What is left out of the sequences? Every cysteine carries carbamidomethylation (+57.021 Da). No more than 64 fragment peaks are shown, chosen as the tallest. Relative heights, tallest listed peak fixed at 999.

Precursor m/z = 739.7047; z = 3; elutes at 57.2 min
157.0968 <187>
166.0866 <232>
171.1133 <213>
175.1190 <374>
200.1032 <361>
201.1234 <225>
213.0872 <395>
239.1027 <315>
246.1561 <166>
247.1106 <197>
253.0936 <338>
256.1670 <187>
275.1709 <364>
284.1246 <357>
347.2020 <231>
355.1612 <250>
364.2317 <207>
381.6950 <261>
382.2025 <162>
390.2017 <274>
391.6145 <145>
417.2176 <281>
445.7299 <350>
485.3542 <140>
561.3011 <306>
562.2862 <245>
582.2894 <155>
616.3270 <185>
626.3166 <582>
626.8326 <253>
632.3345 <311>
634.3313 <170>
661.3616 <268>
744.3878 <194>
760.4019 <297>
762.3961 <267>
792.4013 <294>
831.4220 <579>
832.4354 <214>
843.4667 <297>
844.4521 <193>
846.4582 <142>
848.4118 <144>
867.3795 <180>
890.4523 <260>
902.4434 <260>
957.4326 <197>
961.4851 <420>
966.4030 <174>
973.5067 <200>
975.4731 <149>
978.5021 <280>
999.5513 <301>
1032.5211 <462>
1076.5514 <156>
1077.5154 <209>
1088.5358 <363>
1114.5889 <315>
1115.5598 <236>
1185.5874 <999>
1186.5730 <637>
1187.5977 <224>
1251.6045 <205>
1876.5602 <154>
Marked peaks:
mz,ion
175.1190,y1 +R
246.1561,y2 +A
347.2020,y3 +T
561.3011,y5 +VD
632.3345,y6 +A
760.4019,y7 +Q
831.4220,y8 +A
973.5067,y10 +AA
1088.5358,y11 +D
1185.5874,y12 +P
792.4013,y17 2+
634.3313,b6
762.3961,b7 +Q
381.6950,b7 2+
417.2176,b8 2+ +A
890.4523,b9 +G
445.7299,b9 2+
961.4851,b10 +A
1032.5211,b11 +A
616.3270,b6-H2O
744.3878,b7-H2O
200.1032,int AGA
284.1246,int APD
355.1612,int AAPD
Sequence: HPQASLQAGAAPDAAAQAVDTAR - very high, 99%
Modified residues: none
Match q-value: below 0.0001
Source protein: histidine kinase (regB, Q1LS54)
Position in protein: 314-336
Residues whose order the peaks leave open: H1-L6, V19-D20

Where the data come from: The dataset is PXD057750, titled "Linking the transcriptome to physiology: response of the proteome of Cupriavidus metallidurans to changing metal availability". Sample organism: Cupriavidus metallidurans CH34. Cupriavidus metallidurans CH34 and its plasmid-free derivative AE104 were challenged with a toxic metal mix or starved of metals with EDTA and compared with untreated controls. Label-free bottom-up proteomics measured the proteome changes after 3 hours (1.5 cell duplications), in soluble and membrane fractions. Conditions of this sample: medium: Tris-buffered mineral salt medium with sodium gluconate. The enzyme used for digestion was trypsin. These are HCD spectra acquired on Orbitrap Exploris 480.